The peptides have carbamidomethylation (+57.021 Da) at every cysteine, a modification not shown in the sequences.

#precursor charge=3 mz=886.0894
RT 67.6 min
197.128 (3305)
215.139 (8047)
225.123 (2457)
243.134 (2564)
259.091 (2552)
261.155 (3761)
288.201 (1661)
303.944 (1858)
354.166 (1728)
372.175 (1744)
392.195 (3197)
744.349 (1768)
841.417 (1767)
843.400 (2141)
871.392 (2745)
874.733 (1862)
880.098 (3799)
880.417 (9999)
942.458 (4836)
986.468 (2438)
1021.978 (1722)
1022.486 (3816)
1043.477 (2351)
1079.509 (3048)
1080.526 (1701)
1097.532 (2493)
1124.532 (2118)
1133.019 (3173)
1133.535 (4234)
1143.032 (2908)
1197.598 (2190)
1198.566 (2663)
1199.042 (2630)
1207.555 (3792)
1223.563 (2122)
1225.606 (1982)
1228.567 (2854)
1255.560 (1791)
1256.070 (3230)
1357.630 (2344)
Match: unidentified
Observed mass: 2655.246 Da

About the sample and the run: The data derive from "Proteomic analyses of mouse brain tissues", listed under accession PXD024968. Origin (species): Mus musculus. Digest: trypsin. MS/MS on Q Exactive HF, fragmentation by HCD.